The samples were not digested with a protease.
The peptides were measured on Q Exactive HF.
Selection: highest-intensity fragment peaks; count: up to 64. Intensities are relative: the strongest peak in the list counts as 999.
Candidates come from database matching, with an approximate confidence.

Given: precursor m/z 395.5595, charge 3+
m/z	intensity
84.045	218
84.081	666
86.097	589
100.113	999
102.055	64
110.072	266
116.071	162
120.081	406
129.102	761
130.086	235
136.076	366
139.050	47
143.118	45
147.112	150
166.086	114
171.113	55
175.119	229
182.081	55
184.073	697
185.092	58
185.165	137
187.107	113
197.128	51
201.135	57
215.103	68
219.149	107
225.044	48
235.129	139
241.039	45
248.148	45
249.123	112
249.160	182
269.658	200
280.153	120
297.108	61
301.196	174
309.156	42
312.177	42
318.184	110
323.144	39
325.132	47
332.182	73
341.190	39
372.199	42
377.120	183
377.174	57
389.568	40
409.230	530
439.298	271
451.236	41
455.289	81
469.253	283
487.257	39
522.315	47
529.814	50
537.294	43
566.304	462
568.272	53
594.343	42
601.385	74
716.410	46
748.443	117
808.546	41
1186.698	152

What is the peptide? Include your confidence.
PSRQPPLPHR (0.99)

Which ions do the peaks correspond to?
86.10 L/I immonium; 409.23 y3; 566.30 b5; 469.25 b4; 110.07 H immonium; 175.12 y1; 84.05 Q-NH3 immonium; 235.13 b4 2+; 332.18 b6 2+; 185.09 b2; 522.32 y4; 372.20 internal-SRQ; 312.18 y2; 451.24 b4-H2O; 341.19 b3

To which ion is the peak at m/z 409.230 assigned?
What appears at m/z 409.230 is y3, namely the last 3 residues (PHR), charge 1+.